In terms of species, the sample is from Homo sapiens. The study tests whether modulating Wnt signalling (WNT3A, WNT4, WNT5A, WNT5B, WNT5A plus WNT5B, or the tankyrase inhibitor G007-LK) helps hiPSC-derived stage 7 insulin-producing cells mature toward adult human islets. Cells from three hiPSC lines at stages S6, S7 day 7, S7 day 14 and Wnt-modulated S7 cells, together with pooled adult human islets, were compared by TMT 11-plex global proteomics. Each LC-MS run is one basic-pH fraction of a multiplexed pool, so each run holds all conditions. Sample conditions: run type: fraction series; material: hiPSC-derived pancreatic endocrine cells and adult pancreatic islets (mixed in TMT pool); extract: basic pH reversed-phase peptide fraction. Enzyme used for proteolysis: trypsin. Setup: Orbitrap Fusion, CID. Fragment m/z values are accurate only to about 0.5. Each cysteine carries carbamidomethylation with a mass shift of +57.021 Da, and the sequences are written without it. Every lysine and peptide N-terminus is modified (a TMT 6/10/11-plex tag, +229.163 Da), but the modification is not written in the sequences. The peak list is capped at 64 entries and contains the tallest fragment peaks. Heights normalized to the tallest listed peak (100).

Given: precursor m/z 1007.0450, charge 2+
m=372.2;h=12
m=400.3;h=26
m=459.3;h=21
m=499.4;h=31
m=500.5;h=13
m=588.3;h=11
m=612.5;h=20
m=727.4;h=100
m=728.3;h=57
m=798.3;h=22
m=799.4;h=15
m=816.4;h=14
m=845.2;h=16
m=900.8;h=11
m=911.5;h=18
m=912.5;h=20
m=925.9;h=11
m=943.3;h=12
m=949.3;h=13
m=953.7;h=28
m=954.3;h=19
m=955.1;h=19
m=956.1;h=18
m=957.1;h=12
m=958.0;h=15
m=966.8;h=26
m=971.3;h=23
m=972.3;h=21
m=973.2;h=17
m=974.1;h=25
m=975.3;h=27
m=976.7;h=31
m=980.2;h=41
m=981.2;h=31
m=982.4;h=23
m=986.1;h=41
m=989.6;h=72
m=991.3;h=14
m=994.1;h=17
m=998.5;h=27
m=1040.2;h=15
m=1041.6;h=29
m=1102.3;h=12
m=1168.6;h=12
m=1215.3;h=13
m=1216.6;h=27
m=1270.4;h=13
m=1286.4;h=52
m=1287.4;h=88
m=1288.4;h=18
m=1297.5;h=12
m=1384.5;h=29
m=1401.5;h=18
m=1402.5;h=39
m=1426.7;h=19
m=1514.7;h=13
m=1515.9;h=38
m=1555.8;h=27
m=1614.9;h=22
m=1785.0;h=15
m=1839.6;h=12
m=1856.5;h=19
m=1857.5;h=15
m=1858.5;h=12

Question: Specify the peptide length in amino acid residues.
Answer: It contains 16 residues.

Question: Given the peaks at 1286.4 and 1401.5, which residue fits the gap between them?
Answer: They sit 115.1 apart, and that matches aspartate (D) (residue mass 115.0).

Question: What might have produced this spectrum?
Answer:
* GIVLDALEQQEEGINR (99%)

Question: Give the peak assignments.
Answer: [(372.2, "a2"), (400.3, "b2"), (459.3, "y4"), (499.4, "b3"), (500.5, "b3 isotope"), (588.3, "y5"), (612.5, "b4"), (727.4, "b5"), (728.3, "b5 isotope"), (798.3, "b6"), (845.2, "y7"), (911.5, "b7"), (1102.3, "y9"), (1168.6, "b9"), (1286.4, "y11"), (1401.5, "y12"), (1514.7, "y13")]

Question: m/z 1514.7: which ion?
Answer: m/z 1514.7 is due to y13, that is, the last 13 residues (LDALEQQEEGINR), charge 1+.

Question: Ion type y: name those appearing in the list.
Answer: y4, y5, y7, y9, y11, y12 and y13.

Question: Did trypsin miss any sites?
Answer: No.

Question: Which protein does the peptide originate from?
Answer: PRA1 family protein 3 (ARL6IP5, O75915), residues 163 to 178.